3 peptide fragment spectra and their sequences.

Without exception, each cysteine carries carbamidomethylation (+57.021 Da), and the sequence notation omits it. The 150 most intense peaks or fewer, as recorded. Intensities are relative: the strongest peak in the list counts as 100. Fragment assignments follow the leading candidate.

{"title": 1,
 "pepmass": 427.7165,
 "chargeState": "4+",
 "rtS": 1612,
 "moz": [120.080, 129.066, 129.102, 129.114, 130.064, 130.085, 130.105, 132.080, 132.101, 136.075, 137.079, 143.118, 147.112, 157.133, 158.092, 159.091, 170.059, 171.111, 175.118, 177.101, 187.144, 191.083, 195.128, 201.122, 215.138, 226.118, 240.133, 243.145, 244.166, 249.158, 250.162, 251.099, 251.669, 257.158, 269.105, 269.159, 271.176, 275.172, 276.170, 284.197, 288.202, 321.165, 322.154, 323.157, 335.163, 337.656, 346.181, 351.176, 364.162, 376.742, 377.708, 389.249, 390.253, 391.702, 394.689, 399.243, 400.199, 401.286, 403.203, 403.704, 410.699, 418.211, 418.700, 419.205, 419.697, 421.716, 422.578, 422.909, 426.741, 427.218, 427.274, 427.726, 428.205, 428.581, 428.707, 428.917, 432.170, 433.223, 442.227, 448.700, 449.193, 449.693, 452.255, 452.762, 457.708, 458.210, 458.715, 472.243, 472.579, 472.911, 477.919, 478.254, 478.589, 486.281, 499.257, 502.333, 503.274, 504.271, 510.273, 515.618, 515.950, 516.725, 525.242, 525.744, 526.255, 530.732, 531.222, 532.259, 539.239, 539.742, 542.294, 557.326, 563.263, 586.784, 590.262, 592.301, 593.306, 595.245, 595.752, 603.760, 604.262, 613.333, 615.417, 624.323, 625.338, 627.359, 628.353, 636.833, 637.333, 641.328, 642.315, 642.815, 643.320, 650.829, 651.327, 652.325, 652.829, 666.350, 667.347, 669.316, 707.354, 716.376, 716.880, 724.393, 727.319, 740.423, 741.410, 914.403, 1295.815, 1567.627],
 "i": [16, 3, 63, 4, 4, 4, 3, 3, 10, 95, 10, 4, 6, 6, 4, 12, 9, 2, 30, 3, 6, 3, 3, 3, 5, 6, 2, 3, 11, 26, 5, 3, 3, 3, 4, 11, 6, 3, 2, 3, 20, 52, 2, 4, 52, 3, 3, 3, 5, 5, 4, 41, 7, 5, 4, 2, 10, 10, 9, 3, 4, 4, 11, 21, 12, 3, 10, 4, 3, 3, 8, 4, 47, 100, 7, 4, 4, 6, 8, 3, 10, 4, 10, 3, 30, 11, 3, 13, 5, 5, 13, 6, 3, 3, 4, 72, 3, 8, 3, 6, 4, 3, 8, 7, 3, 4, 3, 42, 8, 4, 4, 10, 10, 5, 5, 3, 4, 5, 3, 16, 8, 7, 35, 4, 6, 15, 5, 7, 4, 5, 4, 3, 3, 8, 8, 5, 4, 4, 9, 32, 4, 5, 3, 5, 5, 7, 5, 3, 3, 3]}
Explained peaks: 175.118 y1 +R, 288.202 y2 +L, 389.249 y3 +T, 195.128 y3^2, 502.333 y4 +I, 251.669 y4^2, 276.170 b2 +KF, 914.403 b8, 457.708 b8^2, 539.239 b9^2 +Y, 603.760 b10^2 +E, 158.092 y1-NH3, 271.176 y2-NH3, 448.700 b8-H2O^2, 449.193 b8-NH3^2, 595.245 b10-NH3^2, 120.080 Imm-F, 129.114 Imm-R, 136.075 Imm-Y, 137.079 Imm-Y 13C, 390.253 y3 13C, 449.693 b8-NH3^2 13C, 458.210 b8^2 13C, 458.715 b8^2 13C2, 539.742 b9^2 13C, 595.752 b10-NH3^2 13C, 604.262 b10^2 13C
Putative peptide: KFNNTGHDYEITLR
ID confidence: almost certain
Modified residues: none; Chemical formula: C75H114N22O24; Species: Caenorhabditis elegans

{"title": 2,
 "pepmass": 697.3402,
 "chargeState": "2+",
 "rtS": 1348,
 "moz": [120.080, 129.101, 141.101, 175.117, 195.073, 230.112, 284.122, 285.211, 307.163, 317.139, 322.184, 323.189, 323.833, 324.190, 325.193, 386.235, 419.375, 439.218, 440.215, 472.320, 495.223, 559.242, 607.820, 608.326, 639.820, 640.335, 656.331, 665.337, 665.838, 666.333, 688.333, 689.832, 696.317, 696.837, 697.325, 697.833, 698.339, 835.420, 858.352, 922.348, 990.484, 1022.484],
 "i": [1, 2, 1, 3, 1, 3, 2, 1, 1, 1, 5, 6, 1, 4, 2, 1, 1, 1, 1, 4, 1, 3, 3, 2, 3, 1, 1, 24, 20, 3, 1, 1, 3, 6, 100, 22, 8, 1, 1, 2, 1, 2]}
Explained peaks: 175.117 y1 +R, 472.320 y4 +IAL, 835.420 y7 +M(ox)TD, 639.820 y11^2, 559.242 b5, 922.348 b8 +M(ox)TD, 607.820 y11-CH4SO^2, 858.352 b8-CH4SO, 665.337 parent-CH4SO^2, 688.333 parent-H2O^2, 608.326 y11-CH4SO^2 13C, 665.838 parent-CH4SO^2 13C
Putative peptide: DRTADM(ox)TDIALR
ID confidence: highly likely
Modified residues: oxidation on M6; Chemical formula: C55H96N18O22S; Species: Caenorhabditis elegans

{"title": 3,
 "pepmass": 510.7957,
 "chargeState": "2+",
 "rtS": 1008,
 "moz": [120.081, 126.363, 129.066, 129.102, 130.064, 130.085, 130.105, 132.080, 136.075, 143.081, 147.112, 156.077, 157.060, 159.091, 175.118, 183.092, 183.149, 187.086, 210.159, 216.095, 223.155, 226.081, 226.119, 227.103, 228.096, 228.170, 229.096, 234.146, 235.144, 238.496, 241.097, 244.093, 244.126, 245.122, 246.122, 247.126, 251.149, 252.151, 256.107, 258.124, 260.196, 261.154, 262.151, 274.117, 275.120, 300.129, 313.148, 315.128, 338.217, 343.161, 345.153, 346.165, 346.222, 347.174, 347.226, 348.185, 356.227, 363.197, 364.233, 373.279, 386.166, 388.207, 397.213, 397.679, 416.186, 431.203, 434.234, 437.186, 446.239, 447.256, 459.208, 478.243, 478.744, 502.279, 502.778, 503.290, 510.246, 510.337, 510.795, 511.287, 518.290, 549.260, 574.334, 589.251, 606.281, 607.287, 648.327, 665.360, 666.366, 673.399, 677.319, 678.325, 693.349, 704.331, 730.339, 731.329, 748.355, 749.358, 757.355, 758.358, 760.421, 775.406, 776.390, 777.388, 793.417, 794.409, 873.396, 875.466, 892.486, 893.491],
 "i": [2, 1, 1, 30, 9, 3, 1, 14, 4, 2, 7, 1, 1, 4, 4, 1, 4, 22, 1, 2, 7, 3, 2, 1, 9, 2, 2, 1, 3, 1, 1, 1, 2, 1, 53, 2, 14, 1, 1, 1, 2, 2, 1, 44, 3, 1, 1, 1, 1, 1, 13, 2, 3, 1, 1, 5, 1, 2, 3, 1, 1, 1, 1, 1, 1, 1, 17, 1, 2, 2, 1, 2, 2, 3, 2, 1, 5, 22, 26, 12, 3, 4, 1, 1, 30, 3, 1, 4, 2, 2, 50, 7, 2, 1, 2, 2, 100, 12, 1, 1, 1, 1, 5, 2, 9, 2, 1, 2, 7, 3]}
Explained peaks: 147.112 y1 +K, 261.154 y2 +N, 348.185 y3 +S, 447.256 y4 +V, 518.290 y5 +A, 665.360 y6 +F, 793.417 y7 +Q, 397.213 y7^2, 892.486 y8 +V, 228.170 b2 +KV, 356.227 b3 +Q, 503.290 b4 +F, 574.334 b5 +A, 673.399 b6 +V, 129.102 y1-H2O, 130.085 y1-NH3, 244.126 y2-NH3, 648.327 y6-NH3, 775.406 y7-H2O, 776.390 y7-NH3, 388.207 y7-H2O^2, 875.466 y8-NH3, 210.159 b2-H2O, 338.217 b3-H2O, 502.279 parent-NH3^2, 510.795 parent^2, 120.081 Imm-F, 130.105 y1-H2O 13C, 502.778 parent-NH3^2 13C, 666.366 y6 13C, 777.388 y7-NH3 13C, 893.491 y8 13C
Putative peptide: KVQFAVSNK
ID confidence: highly likely
Modified residues: none; Chemical formula: C46H77N13O13; Species: Caenorhabditis elegans

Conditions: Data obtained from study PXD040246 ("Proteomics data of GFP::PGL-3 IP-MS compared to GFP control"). The biological source of the sample is Caenorhabditis elegans. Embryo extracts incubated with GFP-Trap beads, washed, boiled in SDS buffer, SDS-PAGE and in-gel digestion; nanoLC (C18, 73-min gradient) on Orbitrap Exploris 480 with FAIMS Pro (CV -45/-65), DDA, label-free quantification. Protein cleavage by trypsin. Acquisition details: instrument Orbitrap Exploris 480, fragmentation HCD.